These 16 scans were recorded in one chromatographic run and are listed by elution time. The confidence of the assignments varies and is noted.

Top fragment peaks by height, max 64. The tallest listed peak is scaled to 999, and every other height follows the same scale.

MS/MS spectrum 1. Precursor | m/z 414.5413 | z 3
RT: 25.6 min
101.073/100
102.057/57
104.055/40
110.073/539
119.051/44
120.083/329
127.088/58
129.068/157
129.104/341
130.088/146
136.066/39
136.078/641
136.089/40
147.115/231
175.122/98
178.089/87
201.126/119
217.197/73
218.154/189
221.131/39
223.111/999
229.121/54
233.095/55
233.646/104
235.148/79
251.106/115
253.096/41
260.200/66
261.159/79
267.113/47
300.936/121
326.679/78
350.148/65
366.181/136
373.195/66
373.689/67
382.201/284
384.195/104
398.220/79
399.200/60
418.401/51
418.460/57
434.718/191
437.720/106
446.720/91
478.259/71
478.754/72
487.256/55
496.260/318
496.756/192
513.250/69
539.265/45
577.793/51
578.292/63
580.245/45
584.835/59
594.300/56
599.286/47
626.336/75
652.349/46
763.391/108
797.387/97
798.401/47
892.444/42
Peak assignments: imm(E) 102.06, imm(H) 110.07, y_1-H2O 129.10, y_1-NH3 130.09, imm(Y) 136.08, y_1 147.12, VE-CO internal 201.13, a_2 223.11, VE internal 229.12, b_2-H2O 233.10, b_2 251.11, N(+0.98)H internal 253.10, y_2 261.16, EH internal 267.11, VEH internal 366.18, y_6-NH3^2 373.69, y_6^2 382.20, y_3 398.22, y_7-H2O^2 437.72, y_7^2 446.72, y_8-H2O^2 487.26, y_8^2 496.26, y_4 513.25, y_9^2 577.79, y_9^2+i 578.29, y_5 626.34, y_6 763.39, y_7 892.44
Candidate: SYVEHLN(+0.98)HNK, probability 95%
PTMs: deamidation on N7; Chemical formula: C54H80N16O18; Theoretical neutral mass: 1240.5837 Da; Mass error: +14.8 ppm; Cleavages seen: 9 of 9

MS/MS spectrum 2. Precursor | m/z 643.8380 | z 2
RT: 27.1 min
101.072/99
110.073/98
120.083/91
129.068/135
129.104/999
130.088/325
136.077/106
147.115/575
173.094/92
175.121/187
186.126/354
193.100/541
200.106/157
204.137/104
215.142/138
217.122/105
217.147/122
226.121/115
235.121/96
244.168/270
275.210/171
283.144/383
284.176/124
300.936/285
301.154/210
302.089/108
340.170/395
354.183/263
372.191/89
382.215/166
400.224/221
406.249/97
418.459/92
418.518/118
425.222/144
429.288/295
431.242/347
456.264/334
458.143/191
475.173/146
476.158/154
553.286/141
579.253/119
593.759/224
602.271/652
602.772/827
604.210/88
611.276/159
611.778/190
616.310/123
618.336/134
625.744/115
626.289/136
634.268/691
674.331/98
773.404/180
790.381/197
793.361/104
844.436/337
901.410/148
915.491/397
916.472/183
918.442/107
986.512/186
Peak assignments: a_2 101.07, imm(H) 110.07, b_2 129.07, y_1-H2O 129.10, y_1-NH3 130.09, y_1 147.12, b_3 200.11, b_4-H2O 283.14, y_2 284.18, b_4 301.15, b_5-H2O 354.18, b_5 372.19, b_6-H2O 425.22, y_4 456.26, y_5 674.33, y_6 773.40, y_7 844.44, y_8 915.49, y_9 986.51
Candidate: AGATAAAVW(+31.99)TAHK, probability 90%
PTMs: dioxidation on W9; Chemical formula: C56H87N17O18; Theoretical neutral mass: 1285.6415 Da; Mass error: +15.5 ppm; Cleavages seen: 10 of 12

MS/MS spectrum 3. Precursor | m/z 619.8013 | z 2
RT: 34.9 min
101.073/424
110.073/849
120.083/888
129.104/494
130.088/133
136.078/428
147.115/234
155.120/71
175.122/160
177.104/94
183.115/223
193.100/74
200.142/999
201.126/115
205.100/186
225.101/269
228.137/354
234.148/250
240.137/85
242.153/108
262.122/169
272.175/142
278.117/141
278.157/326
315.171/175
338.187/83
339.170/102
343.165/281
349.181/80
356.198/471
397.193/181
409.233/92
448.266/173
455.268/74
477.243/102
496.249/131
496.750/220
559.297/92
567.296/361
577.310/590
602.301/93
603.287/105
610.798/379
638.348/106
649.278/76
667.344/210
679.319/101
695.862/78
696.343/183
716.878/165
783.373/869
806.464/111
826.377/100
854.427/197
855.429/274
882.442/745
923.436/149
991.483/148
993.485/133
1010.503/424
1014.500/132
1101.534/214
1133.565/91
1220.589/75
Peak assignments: imm(Q) 101.07, imm(H) 110.07, imm(F) 120.08, y_1-H2O 129.10, y_1-NH3 130.09, imm(Y) 136.08, y_1 147.12, b_2 225.10, y_2 234.15, NLQ internal 356.20, precursor-H2O^2 610.80, b_5 649.28, y_8 1014.50, y_9 1101.53
Candidate: HSFYNLQDSK, probability 80% / another sequence or form, probability 20%

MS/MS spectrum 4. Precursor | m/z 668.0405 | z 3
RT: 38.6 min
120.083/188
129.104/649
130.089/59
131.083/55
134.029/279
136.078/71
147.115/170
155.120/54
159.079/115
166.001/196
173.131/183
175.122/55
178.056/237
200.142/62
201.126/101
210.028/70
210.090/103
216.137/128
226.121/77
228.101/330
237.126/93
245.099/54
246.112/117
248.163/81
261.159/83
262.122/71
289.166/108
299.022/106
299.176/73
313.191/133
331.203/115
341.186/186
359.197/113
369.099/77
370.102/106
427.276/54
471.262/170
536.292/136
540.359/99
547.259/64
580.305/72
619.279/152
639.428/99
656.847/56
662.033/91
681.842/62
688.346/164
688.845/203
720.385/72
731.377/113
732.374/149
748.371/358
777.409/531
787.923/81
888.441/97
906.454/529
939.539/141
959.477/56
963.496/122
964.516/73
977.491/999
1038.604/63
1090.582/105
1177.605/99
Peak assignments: imm(F) 120.08, y_1-H2O 129.10, y_1-NH3 130.09, y_2^2 131.08, y_1 147.12, b_2 200.14, y_2 261.16, ANL internal 299.18, SKP internal 313.19, KPD internal 341.19, b_4 427.28, y_5 536.29, b_5 540.36, y_11-H2O^2 580.31, b_6 639.43, precursor-NH3^3 662.03, y_13^2 681.84, y_14^2 731.38, y_7 748.37, y_15^2 787.92, b_9 939.54, y_9 963.50, b_10 1038.60, y_11 1177.61
Candidate: KANLIVANDVSKPDAGFNK selected as M+1, probability 99%
PTMs: none; Chemical formula: C88H145N25O28; Theoretical neutral mass: 2000.0691 Da; Cleavages seen: 11 of 18; Protein: Coenzyme A biosynthesis bifunctional protein CoaBC (coaBC, A0AAW9JXM5); Taxon: Carnobacterium maltaromaticum

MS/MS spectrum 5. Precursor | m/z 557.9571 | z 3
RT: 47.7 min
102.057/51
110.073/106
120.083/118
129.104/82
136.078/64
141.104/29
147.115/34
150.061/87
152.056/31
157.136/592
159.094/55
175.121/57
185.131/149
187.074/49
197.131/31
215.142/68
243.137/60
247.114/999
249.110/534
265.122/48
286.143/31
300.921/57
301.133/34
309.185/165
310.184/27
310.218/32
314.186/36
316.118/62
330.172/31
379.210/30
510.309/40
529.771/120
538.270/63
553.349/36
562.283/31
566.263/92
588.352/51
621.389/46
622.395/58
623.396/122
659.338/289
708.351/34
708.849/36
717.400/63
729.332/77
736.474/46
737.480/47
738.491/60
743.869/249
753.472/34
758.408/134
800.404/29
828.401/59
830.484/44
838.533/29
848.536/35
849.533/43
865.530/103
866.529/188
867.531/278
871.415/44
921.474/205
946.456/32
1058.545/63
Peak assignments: imm(E) 102.06, imm(H) 110.07, imm(Y) 136.08, a_2 157.14, y_1 175.12, b_2 185.13, ADE internal 316.12, y_6^2 330.17, y_9^2 529.77, y_5 562.28, y_6 659.34, y_12^2 708.35, y_12^2+i 708.85, y_13^2 743.87, y_7 758.41, y_14^2 800.40, y_8 921.47, y_9 1058.55
Candidate: AIADELHYVPNMAAR selected as M+1, probability 99%
PTMs: none; Chemical formula: C73H115N21O22S; Theoretical neutral mass: 1669.8246 Da; Cleavages seen: 9 of 14; Protein: LacI family DNA-binding transcriptional regulator (RAK27_03970, A0AAW9JN13); Taxon: Carnobacterium maltaromaticum

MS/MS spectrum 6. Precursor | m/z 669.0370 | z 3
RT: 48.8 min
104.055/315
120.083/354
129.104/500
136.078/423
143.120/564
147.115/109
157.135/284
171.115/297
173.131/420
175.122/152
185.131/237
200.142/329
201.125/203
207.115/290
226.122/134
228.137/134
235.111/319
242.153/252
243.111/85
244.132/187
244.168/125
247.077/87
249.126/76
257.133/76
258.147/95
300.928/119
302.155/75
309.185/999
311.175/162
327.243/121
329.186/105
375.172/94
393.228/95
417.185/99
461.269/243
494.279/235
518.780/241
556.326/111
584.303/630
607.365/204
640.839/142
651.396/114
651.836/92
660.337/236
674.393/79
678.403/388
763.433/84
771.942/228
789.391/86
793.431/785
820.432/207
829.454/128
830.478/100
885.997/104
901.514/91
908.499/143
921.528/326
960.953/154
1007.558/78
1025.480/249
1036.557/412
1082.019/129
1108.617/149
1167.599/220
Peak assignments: y_1-H2O 129.10, imm(Y) 136.08, y_1 147.12, a_2 207.12, b_2 235.11, y_2 244.17, y_13-NH3^2 763.43, y_13^2 771.94, y_14^2 829.45, y_15^2 886.00
Candidate: YAIDPTKLETELGW(+15.99)KPK, probability 30% / another sequence or form, probability 70%

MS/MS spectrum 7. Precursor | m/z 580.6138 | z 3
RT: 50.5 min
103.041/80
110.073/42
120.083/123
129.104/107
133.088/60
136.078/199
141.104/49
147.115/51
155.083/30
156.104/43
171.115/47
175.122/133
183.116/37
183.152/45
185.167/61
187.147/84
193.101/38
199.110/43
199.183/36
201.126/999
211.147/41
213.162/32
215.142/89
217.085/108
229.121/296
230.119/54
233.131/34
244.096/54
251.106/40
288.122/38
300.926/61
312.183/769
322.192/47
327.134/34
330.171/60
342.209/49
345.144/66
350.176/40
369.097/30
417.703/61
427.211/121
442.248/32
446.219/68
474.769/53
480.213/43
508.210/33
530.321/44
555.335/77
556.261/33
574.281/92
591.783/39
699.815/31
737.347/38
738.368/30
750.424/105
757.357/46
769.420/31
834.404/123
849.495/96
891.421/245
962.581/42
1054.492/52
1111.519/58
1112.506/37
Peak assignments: imm(H) 110.07, imm(F) 120.08, imm(Y) 136.08, GP internal 155.08, y_1 175.12, IT-CO internal 187.15, a_2 201.13, IT internal 215.14, TD internal 217.09, b_2 229.12, DAG internal 244.10, TDA internal 288.12, y_2 312.18, ITD internal 330.17, b_3 342.21, TDAG internal 345.14, y_6^2 417.70, y_3 427.21, y_7^2 446.22, y_9^2 556.26, y_4 574.28, y_10^2 591.78, y_12^2 699.82, y_5 737.35, y_6 834.40, y_7 891.42, y_8 1054.49, y_9 1111.52
Candidate: DIITDAGYGPYFN(+0.98)HR, probability 99%
PTMs: deamidation on N13; Chemical formula: C79H110N20O25; Theoretical neutral mass: 1738.7951 Da; Mass error: +14.0 ppm; Cleavages seen: 12 of 14; Protein: Xaa-Pro peptidase family protein (RAK27_06800, A0AAW9K7V1); Taxon: Carnobacterium maltaromaticum

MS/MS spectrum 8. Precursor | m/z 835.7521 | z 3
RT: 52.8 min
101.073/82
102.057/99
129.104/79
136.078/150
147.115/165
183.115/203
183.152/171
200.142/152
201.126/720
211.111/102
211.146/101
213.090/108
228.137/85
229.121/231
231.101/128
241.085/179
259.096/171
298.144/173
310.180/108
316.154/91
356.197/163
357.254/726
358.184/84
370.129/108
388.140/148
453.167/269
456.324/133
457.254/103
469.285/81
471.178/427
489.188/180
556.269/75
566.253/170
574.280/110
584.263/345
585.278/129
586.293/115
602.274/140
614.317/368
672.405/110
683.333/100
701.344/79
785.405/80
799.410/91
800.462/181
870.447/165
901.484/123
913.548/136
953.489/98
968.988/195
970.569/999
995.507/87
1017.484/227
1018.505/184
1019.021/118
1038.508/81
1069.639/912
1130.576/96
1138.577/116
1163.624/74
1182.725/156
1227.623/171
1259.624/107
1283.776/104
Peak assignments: imm(Q) 101.07, a_1 102.06, y_1-H2O 129.10, imm(Y) 136.08, y_1 147.12, a_2 201.13, b_2-H2O 211.11, b_2 229.12, b_3-H2O 298.14, y_2 310.18, b_3 316.15, PIM(+15.99) internal 358.18, y_3 457.25, y_4 586.29, y_10^2 614.32, y_6 799.41, y_7 870.45, y_8-CH4SO 953.49, b_9-H2O 995.51, y_8 1017.48, y_17^2 1038.51, y_9 1130.58, y_19^2 1138.58, y_10-CH4SO 1163.62, y_10 1227.62, b_11-H2O 1259.62
Candidate: EVSLGYQHVYTPIM(+15.99)ANVEFYK selected as M+1, probability 99%
PTMs: oxidation on M14; Chemical formula: C116H170N26O34S; Theoretical neutral mass: 2503.2093 Da; Cleavages seen: 12 of 20; Protein: Threonine--tRNA ligase (thrS, A0AAW9KAG6); Taxon: Carnobacterium maltaromaticum

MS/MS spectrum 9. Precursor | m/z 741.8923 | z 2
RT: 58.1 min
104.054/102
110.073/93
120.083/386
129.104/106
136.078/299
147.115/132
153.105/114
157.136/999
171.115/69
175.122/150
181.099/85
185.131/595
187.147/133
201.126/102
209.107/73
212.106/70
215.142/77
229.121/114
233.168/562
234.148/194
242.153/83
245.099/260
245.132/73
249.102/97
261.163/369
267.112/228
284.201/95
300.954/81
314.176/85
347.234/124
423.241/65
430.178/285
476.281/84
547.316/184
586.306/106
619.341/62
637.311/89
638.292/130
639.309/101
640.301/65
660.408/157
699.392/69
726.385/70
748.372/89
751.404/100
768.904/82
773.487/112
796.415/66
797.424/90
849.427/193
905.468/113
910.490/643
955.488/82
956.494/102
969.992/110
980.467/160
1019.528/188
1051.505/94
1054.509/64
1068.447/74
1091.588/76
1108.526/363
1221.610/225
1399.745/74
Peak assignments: imm(M) 104.05, imm(F) 120.08, y_1 175.12, a_2 233.17, IGA internal 242.15, b_2 261.16, IIG internal 284.20, y_6 748.37, y_7 849.43, y_8 980.47, y_9 1051.51, y_10 1108.53, y_11 1221.61
Candidate: FIIGAMTEEAMLR selected as M+1, probability 99%
PTMs: none; Chemical formula: C65H108N16O19S2; Theoretical neutral mass: 1480.7418 Da; Cleavages seen: 7 of 12; Protein: DRTGG domain-containing protein (RAK27_06340, A0AAW9JXN8); Taxon: Carnobacterium maltaromaticum

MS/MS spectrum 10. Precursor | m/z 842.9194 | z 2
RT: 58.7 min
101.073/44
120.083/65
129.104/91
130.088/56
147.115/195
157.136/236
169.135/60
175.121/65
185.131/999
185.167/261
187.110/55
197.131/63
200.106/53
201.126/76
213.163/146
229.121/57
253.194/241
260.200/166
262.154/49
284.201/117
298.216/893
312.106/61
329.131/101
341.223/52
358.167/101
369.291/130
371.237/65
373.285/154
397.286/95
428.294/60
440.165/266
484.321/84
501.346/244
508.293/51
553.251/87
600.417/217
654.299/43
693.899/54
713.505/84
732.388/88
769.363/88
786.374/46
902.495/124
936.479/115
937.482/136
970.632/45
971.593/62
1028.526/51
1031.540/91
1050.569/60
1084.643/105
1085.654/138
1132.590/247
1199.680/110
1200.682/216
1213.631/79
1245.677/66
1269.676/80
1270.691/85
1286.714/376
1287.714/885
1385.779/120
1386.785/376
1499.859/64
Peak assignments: imm(Q) 101.07, imm(F) 120.08, y_1 175.12, y_2 262.15, b_3 312.11, b_4 440.17, y_4 508.29, b_5 553.25, b_6 654.30, y_6 732.39, y_8 902.50, y_9 1031.54, y_10 1132.59, y_11 1245.68
Candidate: C(+39.99)PAQITEGLSHFVSR, probability 40% / another sequence or form, probability 60%

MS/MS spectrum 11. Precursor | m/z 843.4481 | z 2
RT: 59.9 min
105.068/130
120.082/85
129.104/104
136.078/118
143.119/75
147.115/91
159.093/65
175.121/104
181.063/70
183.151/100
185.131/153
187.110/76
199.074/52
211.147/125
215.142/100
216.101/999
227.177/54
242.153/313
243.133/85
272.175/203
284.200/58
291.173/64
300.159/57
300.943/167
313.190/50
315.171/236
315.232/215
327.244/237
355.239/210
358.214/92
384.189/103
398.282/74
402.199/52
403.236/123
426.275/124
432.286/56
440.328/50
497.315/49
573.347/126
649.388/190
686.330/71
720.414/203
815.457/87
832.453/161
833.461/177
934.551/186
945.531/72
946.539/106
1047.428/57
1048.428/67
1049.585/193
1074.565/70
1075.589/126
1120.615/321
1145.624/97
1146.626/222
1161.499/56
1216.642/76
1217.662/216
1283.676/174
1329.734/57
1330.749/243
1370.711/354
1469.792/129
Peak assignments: imm(F) 120.08, imm(Y) 136.08, y_1 175.12, b_2-NH3 199.07, b_2 216.10, b_3 315.17, b_4-H2O 384.19, b_4 402.20, y_3 403.24, y_5 573.35, y_6 720.41, y_8 934.55, y_9 1049.59, y_10 1120.62, y_11 1283.68, y_12 1370.71, y_13 1469.79
Candidate: SQVSYADTLFGIVER selected as M+1, probability 99%
PTMs: none; Chemical formula: C75H117N19O25; Theoretical neutral mass: 1683.8468 Da; Cleavages seen: 10 of 14; Protein: Glycoside hydrolase family 38 C-terminal domain-containing protein (RAK27_00150, A0AAW9JTP4); Taxon: Carnobacterium maltaromaticum

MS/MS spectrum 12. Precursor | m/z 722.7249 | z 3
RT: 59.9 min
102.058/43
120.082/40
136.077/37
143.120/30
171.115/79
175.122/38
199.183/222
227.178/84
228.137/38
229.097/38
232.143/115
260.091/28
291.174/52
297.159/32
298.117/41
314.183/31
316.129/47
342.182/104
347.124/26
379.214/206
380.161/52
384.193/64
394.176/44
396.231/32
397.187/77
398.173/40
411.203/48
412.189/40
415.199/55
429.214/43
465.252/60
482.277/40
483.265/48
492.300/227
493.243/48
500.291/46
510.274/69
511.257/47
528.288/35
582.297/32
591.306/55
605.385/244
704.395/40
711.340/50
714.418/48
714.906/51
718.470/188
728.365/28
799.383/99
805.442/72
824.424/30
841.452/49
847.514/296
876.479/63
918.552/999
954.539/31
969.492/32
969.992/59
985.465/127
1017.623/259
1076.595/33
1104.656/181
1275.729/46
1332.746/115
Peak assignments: imm(E) 102.06, imm(F) 120.08, imm(Y) 136.08, a_2 199.18, b_2 227.18, y_5 591.31, y_6 704.40, y_7 805.44, y_8 876.48, y_17^2 969.49, y_17^2+i 969.99, y_10 1076.60
Candidate: LIYN(+0.98)GHEFISIATLSDEIK selected as M+2, probability 75% / LIYNGHEFISIATISDEIK selected as M+3, probability 10% / another sequence or form, probability 15%

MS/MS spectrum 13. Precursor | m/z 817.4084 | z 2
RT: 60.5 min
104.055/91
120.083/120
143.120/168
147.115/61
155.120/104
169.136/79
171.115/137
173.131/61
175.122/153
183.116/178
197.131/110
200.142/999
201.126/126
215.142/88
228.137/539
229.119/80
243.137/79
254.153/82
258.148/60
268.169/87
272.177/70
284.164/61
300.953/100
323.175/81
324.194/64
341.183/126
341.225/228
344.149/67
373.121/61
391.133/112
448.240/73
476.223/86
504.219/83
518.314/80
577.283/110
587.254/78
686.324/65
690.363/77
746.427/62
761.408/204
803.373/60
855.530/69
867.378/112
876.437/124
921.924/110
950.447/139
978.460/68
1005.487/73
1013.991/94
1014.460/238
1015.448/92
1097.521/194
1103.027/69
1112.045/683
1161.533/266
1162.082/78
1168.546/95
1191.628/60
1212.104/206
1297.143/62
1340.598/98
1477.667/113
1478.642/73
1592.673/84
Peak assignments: nothing assigned
Candidate: unknown

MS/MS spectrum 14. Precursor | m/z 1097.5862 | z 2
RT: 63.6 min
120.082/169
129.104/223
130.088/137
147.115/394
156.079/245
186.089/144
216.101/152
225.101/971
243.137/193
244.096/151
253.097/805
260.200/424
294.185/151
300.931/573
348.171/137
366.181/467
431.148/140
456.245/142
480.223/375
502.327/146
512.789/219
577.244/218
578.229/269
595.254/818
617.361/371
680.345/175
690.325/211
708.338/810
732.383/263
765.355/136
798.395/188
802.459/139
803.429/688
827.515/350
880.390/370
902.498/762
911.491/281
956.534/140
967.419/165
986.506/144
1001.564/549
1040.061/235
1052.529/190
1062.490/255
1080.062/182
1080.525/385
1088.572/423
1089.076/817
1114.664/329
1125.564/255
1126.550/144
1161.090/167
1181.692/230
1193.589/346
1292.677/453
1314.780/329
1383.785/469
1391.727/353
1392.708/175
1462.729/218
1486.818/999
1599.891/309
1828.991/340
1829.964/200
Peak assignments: y_1-H2O 129.10, y_1-NH3 130.09, y_1 147.12, a_2 225.10, EI internal 243.14, b_2 253.10, y_2 260.20, b_3-H2O 348.17, b_3 366.18, ADDE internal 431.15, b_4 480.22, y_4 502.33, b_5-H2O 577.24, b_5-NH3 578.23, b_5 595.25, y_5 617.36, a_6 680.35, b_6-H2O 690.33, b_6 708.34, y_6 732.38, b_7 765.36, y_7 803.43, b_8 880.39, y_8 902.50, b_9 967.42, y_9 1001.56, y_19^2 1040.06, b_10-H2O 1062.49, precursor-H2O^2 1088.57, precursor-NH3^2 1089.08, y_10 1114.66, b_11 1193.59, b_12 1292.68, y_12 1314.78, b_13 1391.73, y_14 1486.82, y_15 1599.89, y_17 1828.99
Candidate: N(+0.98)HLNDIGDSLLVVADDEIIK, probability 99%
PTMs: deamidation on N1; Chemical formula: C95H156N24O35; Theoretical neutral mass: 2193.1165 Da; Mass error: +18.8 ppm; Cleavages seen: 18 of 19; Protein: DAK2 domain-containing protein (RAK27_17205, A0AAW9K3M9); Taxon: Carnobacterium maltaromaticum

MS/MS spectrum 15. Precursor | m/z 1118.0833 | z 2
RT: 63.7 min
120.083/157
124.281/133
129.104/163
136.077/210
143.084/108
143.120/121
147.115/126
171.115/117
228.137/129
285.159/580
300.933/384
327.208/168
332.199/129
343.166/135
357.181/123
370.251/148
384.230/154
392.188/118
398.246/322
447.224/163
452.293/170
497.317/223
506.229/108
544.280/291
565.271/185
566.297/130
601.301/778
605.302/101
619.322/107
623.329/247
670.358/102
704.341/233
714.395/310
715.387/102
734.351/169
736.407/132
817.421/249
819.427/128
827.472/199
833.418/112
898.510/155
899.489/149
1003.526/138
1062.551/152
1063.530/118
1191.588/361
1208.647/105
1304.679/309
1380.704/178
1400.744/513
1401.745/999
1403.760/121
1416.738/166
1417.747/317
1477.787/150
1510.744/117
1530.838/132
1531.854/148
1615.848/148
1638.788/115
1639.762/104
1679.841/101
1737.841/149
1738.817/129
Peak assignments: imm(F) 120.08, y_1-H2O 129.10, a_2 143.12, y_1 147.12, b_2 171.12, b_3 228.14, FAL internal 332.20, b_4 357.18, b_7 704.34, y_6-NH3 715.39, b_8 817.42, y_9 1062.55, y_10 1191.59, y_11 1304.68, y_12-NH3 1400.74, y_12-NH3+i 1401.75, y_12 1417.75, y_13 1530.84, y_13+i 1531.85, b_15 1615.85
Candidate: IGGEEFALLIENESLEETLK selected as M+1, probability 90%
PTMs: none; Chemical formula: C99H160N22O36; Theoretical neutral mass: 2233.1366 Da; Cleavages seen: 10 of 19; Protein: GGDEF domain-containing protein (RAK27_02335, A0AAW9JQA2); Taxon: Carnobacterium maltaromaticum

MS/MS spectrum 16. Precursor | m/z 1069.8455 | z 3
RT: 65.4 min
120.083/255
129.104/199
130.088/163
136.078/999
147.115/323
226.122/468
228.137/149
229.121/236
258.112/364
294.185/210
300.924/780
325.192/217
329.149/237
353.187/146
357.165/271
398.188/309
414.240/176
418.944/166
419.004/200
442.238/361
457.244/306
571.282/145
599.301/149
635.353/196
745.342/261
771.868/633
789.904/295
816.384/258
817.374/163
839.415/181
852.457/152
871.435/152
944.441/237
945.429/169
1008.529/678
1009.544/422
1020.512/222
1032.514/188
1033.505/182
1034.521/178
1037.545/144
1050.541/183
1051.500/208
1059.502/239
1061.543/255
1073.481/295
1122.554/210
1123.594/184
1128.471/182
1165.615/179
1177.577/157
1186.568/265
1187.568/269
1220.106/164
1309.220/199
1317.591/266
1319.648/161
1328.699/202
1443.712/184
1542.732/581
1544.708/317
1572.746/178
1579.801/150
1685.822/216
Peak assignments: imm(F) 120.08, y_1-H2O 129.10, y_1-NH3 130.09, imm(Y) 136.08, y_1 147.12, b_3 258.11, y_2 294.19, NPI internal 325.19, EQA internal 329.15, b_4-H2O 353.19, PQM internal 357.17, PWN internal 398.19, a_5 414.24, b_5 442.24, y_3 457.24, y_5 745.34, y_12^2 771.87, y_6 816.38, b_8 839.42, y_7 944.44, b_10-NH3 1032.51, y_8 1073.48, y_9 1186.57, y_9+i 1187.57, b_13-H2O 1319.65, y_12 1542.73
Candidate: EGAIAPWNPISSNYYPQMLEQAC(+57.02)QYFK selected as M+2, probability 90%
PTMs: carbamidomethylation on C23; Chemical formula: C146H209N35O43S2; Theoretical neutral mass: 3204.4685 Da; Cleavages seen: 12 of 26; Protein: UvrABC system protein A (uvrA, A0AAW9JU16); Taxon: Carnobacterium maltaromaticum

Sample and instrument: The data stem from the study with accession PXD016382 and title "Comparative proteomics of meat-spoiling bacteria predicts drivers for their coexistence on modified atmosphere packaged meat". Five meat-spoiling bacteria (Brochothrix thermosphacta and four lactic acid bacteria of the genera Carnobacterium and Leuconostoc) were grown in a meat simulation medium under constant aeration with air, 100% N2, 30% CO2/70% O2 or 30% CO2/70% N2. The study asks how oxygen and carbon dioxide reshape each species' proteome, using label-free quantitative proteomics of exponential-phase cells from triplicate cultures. Protein digestion was performed with trypsin. The mass spectrometer used was Q Exactive HF-X, with HCD as the fragmentation method.